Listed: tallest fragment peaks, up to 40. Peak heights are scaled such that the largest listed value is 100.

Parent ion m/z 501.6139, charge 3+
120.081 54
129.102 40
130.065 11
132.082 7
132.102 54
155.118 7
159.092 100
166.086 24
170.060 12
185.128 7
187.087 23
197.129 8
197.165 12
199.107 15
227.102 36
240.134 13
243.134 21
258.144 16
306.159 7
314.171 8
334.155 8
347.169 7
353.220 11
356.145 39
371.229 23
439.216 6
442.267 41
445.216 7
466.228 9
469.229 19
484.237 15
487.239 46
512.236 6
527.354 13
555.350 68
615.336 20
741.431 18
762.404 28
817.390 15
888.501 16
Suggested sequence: KEIALWFKPEEL
Probability correct: 99%
PTMs: none; Chemical formula: C73H111N15O19; Mass error: +1.2 ppm; Share of listed intensity explained: 78%; Cleavages seen: 8 of 11; Protein: Nucleoside diphosphate kinase (SMACR_04392, A0A8S8ZKY4); Taxon: Sordaria macrospora; Measured neutral mass: 1501.820 Da; Termini: one end was not made by the enzyme; Stretches of unproven order: K1-E2, P9-E11
Fragment annotation: 132.102 y1 | 487.239 y4 | 615.336 y5 | 762.404 y6 | 258.144 b2 | 371.229 b3 | 442.267 b4 | 555.350 b5 | 741.431 b6 | 888.501 b7 | 243.134 y2-H2O | 469.229 y4-H2O | 466.228 y7-NH3++ | 240.134 b2-H2O | 353.220 b3-H2O | 527.354 a5 | 185.128 int IA | 199.107 int PE-CO | 227.102 int PE | 306.159 int WF-CO | 314.171 int EIA | 334.155 int WF | 356.145 int PEE | 120.081 Imm-F | 159.092 Imm-W

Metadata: Species: Sordaria macrospora. Recorded for this sample: strain: R19027 (wild type); genotype: wild type; genome: PRJNA391581; material: mycelium; time: 7 days; medium: BMM liquid medium; method: trypsin digestion, pH 8. The proteins had been digested by trypsin.